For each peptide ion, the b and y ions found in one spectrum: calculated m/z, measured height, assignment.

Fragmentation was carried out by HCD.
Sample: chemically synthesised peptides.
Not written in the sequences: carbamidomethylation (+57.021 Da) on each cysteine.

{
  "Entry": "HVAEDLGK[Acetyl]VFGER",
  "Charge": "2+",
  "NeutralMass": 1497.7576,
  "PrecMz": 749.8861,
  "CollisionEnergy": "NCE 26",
  "msms": [[175.119, 2, "y_1"], [237.135, 58, "b_2"], [308.172, 5, "b_3"], [361.183, 2, "y_3"], [437.214, 6, "b_4"], [508.251, 6, "y_4"], [552.241, 9, "b_5"], [607.320, 5, "y_5"], [665.325, 6, "b_6"], [834.447, 11, "y_7"], [892.452, 6, "b_8"], [947.531, 15, "y_8"], [991.521, 3, "b_9"], [1062.558, 12, "y_9"], [1138.589, 2, "b_10"], [1191.600, 15, "y_10"], [1262.638, 100, "y_11"], [1324.653, 2, "b_12"], [1361.706, 17, "y_12"]]
}

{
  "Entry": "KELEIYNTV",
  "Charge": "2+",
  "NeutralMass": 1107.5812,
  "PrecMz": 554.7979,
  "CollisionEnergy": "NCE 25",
  "msms": [[118.086, 34, "y_1"], [219.134, 70, "y_2"], [258.145, 5, "b_2"], [333.177, 16, "y_3"], [371.229, 18, "b_3"], [388.713, 7, "b_6++"], [445.735, 16, "b_7++"], [496.258, 100, "b_8++"], [500.271, 29, "b_4"], [609.324, 5, "y_5"], [613.356, 100, "b_5"], [738.367, 4, "y_6"], [776.419, 68, "b_6"], [890.462, 79, "b_7"], [991.509, 52, "b_8"]]
}

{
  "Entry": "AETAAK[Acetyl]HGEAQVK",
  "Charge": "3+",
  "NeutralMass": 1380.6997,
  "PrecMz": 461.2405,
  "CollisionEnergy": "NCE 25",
  "msms": [[147.113, 3, "y_1"], [201.087, 23, "b_2"], [246.181, 1, "y_2"], [302.135, 3, "b_3"], [384.704, 2, "y_7++"], [445.277, 2, "y_4"], [469.756, 6, "y_8++"], [505.275, 18, "y_9++"], [540.793, 23, "y_10++"], [591.317, 100, "y_11++"], [631.341, 6, "y_6"], [655.839, 7, "y_12++"], [768.400, 5, "y_7"]]
}

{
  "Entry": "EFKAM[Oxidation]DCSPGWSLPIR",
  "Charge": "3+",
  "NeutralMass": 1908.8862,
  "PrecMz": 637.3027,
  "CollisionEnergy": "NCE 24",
  "msms": [[175.119, 4, "y_1"], [193.132, 3, "y_3++"], [249.674, 1, "y_4++"], [277.118, 2, "b_2"], [385.256, 35, "y_3"], [386.229, 4, "y_6++"], [449.675, 1, "b_7++"], [463.266, 100, "y_8++"], [493.191, 5, "b_8++"], [498.340, 16, "y_4"], [506.782, 7, "y_9++"], [570.228, 2, "b_10++"], [585.372, 70, "y_5"], [623.286, 4, "b_5"], [663.268, 8, "b_11++"], [706.784, 4, "b_12++"], [738.313, 3, "b_6"], [763.326, 1, "b_13++"], [771.451, 18, "y_6"], [817.395, 5, "y_14++"], [828.473, 22, "y_7"], [890.929, 2, "y_15++"], [898.343, 3, "b_7"], [925.525, 45, "y_8"], [985.375, 19, "b_8"], [1012.557, 6, "y_9"], [1139.450, 6, "b_10"]]
}

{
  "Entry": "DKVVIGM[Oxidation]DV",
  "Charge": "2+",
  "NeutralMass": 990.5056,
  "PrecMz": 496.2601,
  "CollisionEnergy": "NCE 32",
  "msms": [[118.086, 43, "y_1"], [233.113, 67, "y_2"], [244.129, 59, "b_2"], [343.198, 75, "b_3"], [380.149, 27, "y_3"], [437.170, 36, "y_4"], [442.266, 100, "b_4"], [550.254, 33, "y_5"], [555.350, 64, "b_5"], [612.372, 47, "b_6"], [748.391, 5, "y_7"], [759.407, 16, "b_7"], [874.434, 36, "b_8"]]
}